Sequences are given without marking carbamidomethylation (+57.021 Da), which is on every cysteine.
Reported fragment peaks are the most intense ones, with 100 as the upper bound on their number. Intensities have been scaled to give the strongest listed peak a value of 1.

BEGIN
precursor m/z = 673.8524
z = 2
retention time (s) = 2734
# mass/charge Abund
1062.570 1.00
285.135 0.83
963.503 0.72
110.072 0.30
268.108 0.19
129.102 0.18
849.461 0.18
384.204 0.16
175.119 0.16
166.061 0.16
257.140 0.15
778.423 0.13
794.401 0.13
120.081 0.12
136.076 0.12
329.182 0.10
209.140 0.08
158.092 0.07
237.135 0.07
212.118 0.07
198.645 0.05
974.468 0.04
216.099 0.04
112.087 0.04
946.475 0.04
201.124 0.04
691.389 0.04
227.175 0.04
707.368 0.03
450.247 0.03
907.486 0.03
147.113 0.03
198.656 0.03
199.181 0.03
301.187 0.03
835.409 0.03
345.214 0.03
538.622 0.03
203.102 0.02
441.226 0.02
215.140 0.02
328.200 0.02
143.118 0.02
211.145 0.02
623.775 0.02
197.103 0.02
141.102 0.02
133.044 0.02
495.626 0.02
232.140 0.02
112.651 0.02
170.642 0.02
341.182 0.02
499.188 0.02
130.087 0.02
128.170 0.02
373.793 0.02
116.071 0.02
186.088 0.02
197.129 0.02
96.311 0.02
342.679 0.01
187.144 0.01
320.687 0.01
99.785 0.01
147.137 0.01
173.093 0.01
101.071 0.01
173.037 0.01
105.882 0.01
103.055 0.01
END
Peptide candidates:
  FHVNASLQAFGR, 0.99
Calculated monoisotopic mass: 1345.6891 Da
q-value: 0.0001
Taxon: Schistosoma mansoni
Observed mass: 1345.690 Da
Explained peaks:
1062.570,y10
285.135,b2
963.503,y9
110.072,Imm-H
849.461,y8
384.204,b3
175.119,y1
257.140,a2
778.423,y7
120.081,Imm-F
329.182,int SLQ
209.140,int HV-CO
158.092,y1-NH3
237.135,int HV
112.087,Imm-R-NH3
946.475,y9-NH3
201.124,int SL
691.389,y6
450.247,y4
232.140,y2
186.088,int NA
101.071,Imm-Q

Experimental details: The biological material was derived from Schistosoma mansoni. Experimental condition: material: esophageal fragment; time: adult, 45 days after mouse infection. The protease used was trypsin.